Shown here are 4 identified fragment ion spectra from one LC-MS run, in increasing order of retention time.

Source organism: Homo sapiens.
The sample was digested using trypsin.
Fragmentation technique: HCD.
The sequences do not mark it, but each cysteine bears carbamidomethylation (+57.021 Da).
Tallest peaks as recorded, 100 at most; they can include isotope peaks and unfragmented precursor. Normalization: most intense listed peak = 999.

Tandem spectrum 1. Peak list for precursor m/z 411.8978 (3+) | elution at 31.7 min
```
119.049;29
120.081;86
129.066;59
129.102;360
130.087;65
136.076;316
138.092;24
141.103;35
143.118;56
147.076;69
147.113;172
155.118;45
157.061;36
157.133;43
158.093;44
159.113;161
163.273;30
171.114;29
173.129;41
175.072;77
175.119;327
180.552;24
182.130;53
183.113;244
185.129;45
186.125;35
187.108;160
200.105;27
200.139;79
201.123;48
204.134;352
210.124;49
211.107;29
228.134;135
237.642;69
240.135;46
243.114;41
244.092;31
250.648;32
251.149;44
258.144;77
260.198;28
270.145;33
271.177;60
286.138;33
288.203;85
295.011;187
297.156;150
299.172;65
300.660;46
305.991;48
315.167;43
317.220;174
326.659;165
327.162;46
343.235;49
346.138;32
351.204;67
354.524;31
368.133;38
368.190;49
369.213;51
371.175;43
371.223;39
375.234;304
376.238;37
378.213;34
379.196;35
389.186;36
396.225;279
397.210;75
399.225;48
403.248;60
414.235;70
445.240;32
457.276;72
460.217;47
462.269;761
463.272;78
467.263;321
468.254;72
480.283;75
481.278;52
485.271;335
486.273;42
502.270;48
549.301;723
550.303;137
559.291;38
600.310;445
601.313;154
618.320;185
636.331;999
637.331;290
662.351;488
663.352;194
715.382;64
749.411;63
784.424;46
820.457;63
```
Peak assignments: y1 (175.12), y2 (288.20), y3 (375.23), y4 (462.27), y5 (549.30), y6 (636.33), y7 (749.41), y8 (820.46), y11^3+ (369.21), b2 (228.13), b3 (315.17), b4 (414.24), b5 (485.27), y1-NH3 (158.09), y2-NH3 (271.18), y4-NH3 (445.24), y6-H2O (618.32), b2-H2O (210.12), b2-NH3 (211.11), b3-H2O (297.16), b4-H2O (396.23), b4-NH3 (397.21), b5-H2O (467.26), a2 (200.14), a5 (457.28), internal-VA-CO (143.12), internal-SS-CO (147.08), internal-SS-H2O (157.06), internal-AL-CO (157.13), internal-VS-CO (159.11), internal-VA (171.11), internal-LS-CO (173.13), internal-SS (175.07), internal-LS-H2O (183.11), internal-AL (185.13), internal-VS (187.11), internal-LS (201.12), internal-SVA-H2O (240.14), internal-SVA (258.14), y3 isotope (376.24), y4 isotope (463.27), b5 isotope (486.27), y5 isotope (550.30), y6 isotope (637.33)
Proposed peptide: QVSVALSSSSIR [very high]
Modifications: none
Protein match: NudC domain-containing protein 3 (NUDCD3, Q8IVD9)
Protein positions: 214-225
Stretches of unproven order: none

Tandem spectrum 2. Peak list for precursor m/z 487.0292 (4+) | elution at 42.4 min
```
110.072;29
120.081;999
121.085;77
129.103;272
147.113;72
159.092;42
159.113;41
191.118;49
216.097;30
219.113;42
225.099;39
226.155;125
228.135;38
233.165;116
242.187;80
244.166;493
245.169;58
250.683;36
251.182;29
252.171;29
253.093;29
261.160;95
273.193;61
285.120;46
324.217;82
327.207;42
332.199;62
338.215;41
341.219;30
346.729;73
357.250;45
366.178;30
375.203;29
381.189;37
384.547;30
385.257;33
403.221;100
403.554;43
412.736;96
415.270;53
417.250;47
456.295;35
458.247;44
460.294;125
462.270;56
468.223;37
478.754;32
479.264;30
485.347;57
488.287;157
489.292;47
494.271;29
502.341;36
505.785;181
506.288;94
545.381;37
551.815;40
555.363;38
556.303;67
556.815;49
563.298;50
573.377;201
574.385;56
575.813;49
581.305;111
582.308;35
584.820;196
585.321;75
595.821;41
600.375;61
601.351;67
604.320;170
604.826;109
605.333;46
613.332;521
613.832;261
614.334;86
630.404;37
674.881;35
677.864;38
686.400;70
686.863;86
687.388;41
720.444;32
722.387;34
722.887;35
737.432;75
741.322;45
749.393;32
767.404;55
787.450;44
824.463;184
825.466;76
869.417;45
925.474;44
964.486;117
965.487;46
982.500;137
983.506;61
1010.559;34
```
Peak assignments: y1 (147.11), y2 (244.17), y3 (357.25), y4 (485.35), y5 (600.38), y6 (737.43), y7 (824.46), y7^2+ (412.74), y8^2+ (462.27), y9 (1010.56), y9^2+ (505.79), y11^2+ (584.82), y12^2+ (613.33), y13^2+ (686.86), y13^3+ (458.25), y14^2+ (722.39), b2 (242.19), b4 (502.34), b5 (573.38), b6 (720.44), y1-H2O (129.10), y2-H2O (226.16), y11-H2O^2+ (575.81), y12-H2O^2+ (604.32), y13-H2O^2+ (677.86), b5-H2O (555.36), a5 (545.38), internal-FA-CO (191.12), internal-GGT (216.10), internal-FA (219.11), internal-SH (225.10), internal-LF-CO (233.17), internal-HD (253.09), internal-LF (261.16), internal-LFA (332.20), internal-HDK (381.19), internal-KLFA (460.29), internal-SHDK (468.22), internal-LFAF (479.26), internal-HDKL (494.27), imm(H) (110.07), imm(F) (120.08), imm(F) isotope (121.09), y2 isotope (245.17), y9^2+ isotope (506.29), b5 isotope (574.39), y11^2+ isotope (585.32), y12-H2O^2+ isotope (604.83), y12-H2O^2+ 2nd isotope (605.33), y12^2+ isotope (613.83), y12^2+ 2nd isotope (614.33), y14^2+ isotope (722.89), y7 isotope (825.47)
Proposed peptide: LKLFAFGGTSVSHDKLPK [very high]
Modifications: none
Protein match: Ectoderm-neural cortex protein 1 (ENC1, O14682)
Protein positions: 444-461
Stretches of unproven order: L1-K2, L3-F4, G8-T9

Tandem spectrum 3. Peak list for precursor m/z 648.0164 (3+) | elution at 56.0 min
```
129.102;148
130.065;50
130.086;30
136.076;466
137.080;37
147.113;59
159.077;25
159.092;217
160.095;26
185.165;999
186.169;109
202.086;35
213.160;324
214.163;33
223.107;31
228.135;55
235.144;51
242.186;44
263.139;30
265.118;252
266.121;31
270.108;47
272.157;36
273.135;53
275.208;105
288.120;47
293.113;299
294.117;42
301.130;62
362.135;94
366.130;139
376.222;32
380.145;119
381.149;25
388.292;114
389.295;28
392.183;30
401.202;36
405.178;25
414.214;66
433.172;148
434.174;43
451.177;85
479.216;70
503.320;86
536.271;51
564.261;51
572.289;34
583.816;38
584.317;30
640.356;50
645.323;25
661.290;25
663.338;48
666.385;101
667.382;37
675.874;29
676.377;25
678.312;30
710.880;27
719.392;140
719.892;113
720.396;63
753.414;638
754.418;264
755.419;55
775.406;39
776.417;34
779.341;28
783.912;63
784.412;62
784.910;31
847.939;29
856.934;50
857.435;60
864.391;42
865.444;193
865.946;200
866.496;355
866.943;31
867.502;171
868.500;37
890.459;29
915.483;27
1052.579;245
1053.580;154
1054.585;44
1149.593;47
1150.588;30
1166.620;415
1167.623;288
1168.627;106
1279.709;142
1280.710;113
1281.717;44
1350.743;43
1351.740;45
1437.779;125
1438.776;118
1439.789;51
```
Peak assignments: y1 (147.11), y2 (275.21), y3 (388.29), y4 (503.32), y5 (666.39), y6 (753.41), y7 (866.50), y8 (1052.58), y9 (1166.62), y9^2+ (583.82), y10 (1279.71), y10^2+ (640.36), y11 (1350.74), y11^2+ (675.87), y12 (1437.78), y12^2+ (719.39), y13^2+ (783.91), y14^2+ (865.44), b2 (213.16), b3 (376.22), b6 (663.34), b8 (890.46), y1-H2O (129.10), y1-NH3 (130.09), y9-NH3 (1149.59), y12-NH3^2+ (710.88), y13-NH3^2+ (775.41), y14-NH3^2+ (856.93), b6-H2O (645.32), a2 (185.17), internal-SA (159.08), internal-IN (228.14), internal-VY-CO (235.14), internal-LK (242.19), internal-VY (263.14), internal-YE-CO (265.12), internal-ESA-H2O (270.11), internal-NW-CO (273.14), internal-ESA (288.12), internal-YE (293.11), internal-NW (301.13), internal-YES-H2O (362.14), internal-SYD (366.13), internal-YES (380.15), internal-VYE (392.18), internal-ESAI (401.20), internal-INW (414.21), internal-VYES (479.22), imm(Y) (136.08), imm(W) (159.09), imm(Y) isotope (137.08), imm(W) isotope (160.10), a2 isotope (186.17), b2 isotope (214.16), internal-YE-CO isotope (266.12), internal-YE isotope (294.12), internal-YES isotope (381.15), y3 isotope (389.30), y9^2+ isotope (584.32), y5 isotope (667.38), y11^2+ isotope (676.38), y12^2+ isotope (719.89), y12^2+ 2nd isotope (720.40), y6 isotope (754.42), y6 2nd isotope (755.42), y13^2+ isotope (784.41), y13^2+ 2nd isotope (784.91), y14-NH3^2+ isotope (857.44), y14^2+ isotope (865.95), y7 isotope (867.50), y7 2nd isotope (868.50), y8 isotope (1053.58), y8 2nd isotope (1054.59), y9-NH3 isotope (1150.59), y9 isotope (1167.62), y9 2nd isotope (1168.63), y10 isotope (1280.71), y10 2nd isotope (1281.72), y11 isotope (1351.74), y12 isotope (1438.78), y12 2nd isotope (1439.79)
Proposed peptide: LVYESAINWISYDLKK [very high]
Modifications: none
Protein match: Ectoderm-neural cortex protein 1 (ENC1, O14682)
Protein positions: 209-224
Stretches of unproven order: L1-V2

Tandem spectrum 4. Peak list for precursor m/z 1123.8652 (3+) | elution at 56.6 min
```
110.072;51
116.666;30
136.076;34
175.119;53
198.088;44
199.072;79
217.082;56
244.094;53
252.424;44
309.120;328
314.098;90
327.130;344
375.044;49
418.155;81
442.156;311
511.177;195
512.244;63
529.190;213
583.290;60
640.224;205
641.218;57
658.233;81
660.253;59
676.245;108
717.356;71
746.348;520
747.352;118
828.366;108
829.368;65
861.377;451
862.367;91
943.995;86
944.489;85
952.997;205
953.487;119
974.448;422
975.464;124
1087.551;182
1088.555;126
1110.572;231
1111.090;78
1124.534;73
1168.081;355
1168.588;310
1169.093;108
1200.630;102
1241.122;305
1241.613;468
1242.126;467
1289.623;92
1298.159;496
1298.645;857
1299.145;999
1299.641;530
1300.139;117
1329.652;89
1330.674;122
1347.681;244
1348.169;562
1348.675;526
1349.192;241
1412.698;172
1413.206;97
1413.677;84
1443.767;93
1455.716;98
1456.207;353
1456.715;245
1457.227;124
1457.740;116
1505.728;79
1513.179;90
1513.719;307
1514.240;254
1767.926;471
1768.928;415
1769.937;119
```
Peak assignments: y1 (175.12), y4 (512.24), y5 (583.29), y6 (746.35), y7 (861.38), y8 (974.45), y9 (1087.55), y10 (1200.63), y15 (1767.93), y16^2+ (953.00), y21^2+ (1241.12), y22^2+ (1298.16), y23^2+ (1347.68), y25^2+ (1455.72), b2 (217.08), b6 (676.25), y16-H2O^2+ (944.00), y22-NH3^2+ (1289.62), b2-H2O (199.07), b3-H2O (327.13), b4-H2O (442.16), b5-H2O (529.19), b6-H2O (658.23), internal-QD (244.09), internal-SQDS (418.16), imm(H) (110.07), imm(Y) (136.08), y6 isotope (747.35), y16-H2O^2+ isotope (944.49), y9 isotope (1088.56), y21^2+ isotope (1241.61), y15 isotope (1768.93), y15 2nd isotope (1769.94)
Proposed peptide: ESQDSEVNFDNSIHPEVLELLLDYAYSSR [very high]
Modifications: none
Protein match: Ectoderm-neural cortex protein 1 (ENC1, O14682)
Protein positions: 81-109
Stretches of unproven order: E1-S2, Q3-D4, S5-E6, F9-I13, P15-E19, Y26-S28